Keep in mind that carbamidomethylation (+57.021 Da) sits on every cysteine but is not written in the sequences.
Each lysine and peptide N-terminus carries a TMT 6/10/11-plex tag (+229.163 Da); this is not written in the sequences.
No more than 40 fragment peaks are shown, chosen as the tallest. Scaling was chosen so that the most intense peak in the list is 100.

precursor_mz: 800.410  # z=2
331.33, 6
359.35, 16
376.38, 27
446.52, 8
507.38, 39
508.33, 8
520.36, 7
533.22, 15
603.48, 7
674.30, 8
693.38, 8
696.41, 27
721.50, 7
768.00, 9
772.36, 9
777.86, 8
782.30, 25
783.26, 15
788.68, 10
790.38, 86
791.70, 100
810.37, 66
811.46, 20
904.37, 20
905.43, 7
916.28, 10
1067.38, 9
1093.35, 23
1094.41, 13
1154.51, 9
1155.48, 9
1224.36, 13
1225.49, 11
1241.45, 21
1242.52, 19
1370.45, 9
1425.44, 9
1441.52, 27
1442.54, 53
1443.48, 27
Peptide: ESSYNPGEMK, near certain
Formula: C63[13C]8H112N14[15N]2O23S
Matched intensity: 73%
Bond coverage: 8 of 9
Source protein: Urokinase-type plasminogen activator (Plau, P06869)
Observed mass: 1598.805 Da
Residues whose order the peaks leave open: G7-E8
Fragment matches:
* 331.33 = a1
* 359.35 = b1
* 376.38 = y1
* 507.38 = y2
* 508.33 = y2 isotope
* 533.22 = b3
* 693.38 = y4
* 696.41 = b4
* 772.36 = y5-H2O
* 782.30 = a5
* 790.38 = y5
* 791.70 = prec-H2O^2
* 810.37 = b5
* 811.46 = b5 isotope
* 904.37 = y6
* 905.43 = y6 isotope
* 1067.38 = y7
* 1093.35 = b8
* 1094.41 = b8 isotope
* 1154.51 = y8
* 1224.36 = b9
* 1225.49 = b9 isotope
* 1241.45 = y9
* 1242.52 = y9 isotope

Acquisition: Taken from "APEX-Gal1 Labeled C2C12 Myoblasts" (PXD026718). Organism: Mus musculus. Conditions of this sample: strain: C2C12; material: myoblast cells; treatment: APEX-galectin-1 proximity labeling; extract: streptavidin enrichment of biotinylated proteins. Protease for the digest: trypsin. The instrument was Orbitrap Fusion, and the fragmentation method was CID. MS2 resolution: low (0.5 m/z tolerance).